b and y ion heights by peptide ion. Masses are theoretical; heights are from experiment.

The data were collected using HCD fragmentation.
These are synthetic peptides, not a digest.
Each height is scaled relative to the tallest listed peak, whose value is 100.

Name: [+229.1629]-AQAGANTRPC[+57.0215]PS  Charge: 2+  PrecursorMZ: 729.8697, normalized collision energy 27
203.103[26] y2,
301.207[54] b1,
429.266[40] b2,
460.186[40] y4,
500.280[100] b8++,
557.324[9] b4,
616.287[5] y5,
628.362[12] b5,
628.822[38] b10++,
677.348[12] b11++,
717.335[6] y6,
742.405[13] b6,
831.378[5] y7,
843.452[6] b7,
902.415[5] y8,
959.436[17] y9,
999.553[10] b8,
1030.474[18] y10,
1158.532[22] y11

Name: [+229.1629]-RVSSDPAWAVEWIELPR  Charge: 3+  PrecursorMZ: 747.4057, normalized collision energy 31
175.119[6] y1,
272.172[7] y2,
385.256[6] y3,
386.271[2] b1,
387.719[100] b5++,
407.235[1] y6++,
471.764[15] b7++,
514.298[9] y4,
564.804[24] b8++,
600.322[46] b9++,
627.382[10] y5,
649.848[17] y10++,
659.404[2] b4,
714.378[23] b11++,
774.431[14] b5,
807.417[7] b12++,
813.462[24] y6,
863.959[4] b13++,
928.481[8] b14++,
942.521[41] b7,
1041.573[30] y8,
1112.610[20] y9,
1128.600[3] b8,
1199.637[4] b9,
1298.705[9] b10,
1427.748[3] b11,
1466.779[24] y12

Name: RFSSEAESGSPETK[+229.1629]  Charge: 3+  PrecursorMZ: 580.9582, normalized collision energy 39
196.108[3] b3++,
352.213[75] y4++,
376.276[38] y1,
391.209[4] b3,
395.729[2] y5++,
477.323[100] y2,
478.241[5] b4,
606.366[63] y3,
607.283[31] b5,
678.321[34] b6,
703.419[78] y4,
807.363[33] b7,
847.472[4] y6,
894.395[11] b8,
934.504[2] y7,
951.417[18] b9,
1038.449[19] b10

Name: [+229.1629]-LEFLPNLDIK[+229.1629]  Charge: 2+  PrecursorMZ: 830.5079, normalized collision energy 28
343.254[2] b1,
376.276[3] y1,
472.297[3] b2,
489.360[8] y2,
619.365[3] b3,
732.449[8] b4,
831.514[100] y5,
928.567[7] y6,
1171.656[3] b8

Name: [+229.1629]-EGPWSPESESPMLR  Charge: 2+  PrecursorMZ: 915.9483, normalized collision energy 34
175.119[49] y1,
359.213[100] b1,
416.234[50] b2,
513.287[7] b3,
516.296[29] y4,
603.328[76] y5,
699.366[42] b4,
786.398[80] b5,
819.403[43] y7,
1012.494[31] b7,
1045.498[79] y9,
1132.530[38] y10,
1228.568[42] b9,
1315.600[25] b10,
1415.662[29] y12,
1472.684[50] y13,
1543.694[11] b12,
1656.778[9] b13

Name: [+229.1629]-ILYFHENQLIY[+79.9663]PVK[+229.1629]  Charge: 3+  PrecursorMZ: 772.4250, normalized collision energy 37
286.702[5] y3++,
343.254[23] b1,
376.276[76] y1,
452.268[27] b5++,
456.338[13] b2,
475.344[11] y2,
516.789[38] b6++,
572.397[100] y3,
573.811[55] b7++,
619.402[33] b3,
637.840[90] b8++,
694.382[21] b9++,
750.924[5] b10++,
766.470[54] b4,
815.427[42] y4,
903.529[13] b5,
928.511[18] y5,
1032.572[5] b6,
1041.595[8] y6

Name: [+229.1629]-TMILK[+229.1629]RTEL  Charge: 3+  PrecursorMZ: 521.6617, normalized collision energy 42
132.102[16] y1,
261.145[1] y2,
331.218[47] b1,
362.192[2] y3,
438.279[6] y5++,
462.258[100] b2,
494.821[12] y6++,
518.293[10] y4,
523.346[63] b5++,
551.363[12] y7++,
575.342[71] b3,
616.884[21] y8++,
688.427[18] b4,
875.551[4] y5,
988.635[5] y6,
1101.719[2] y7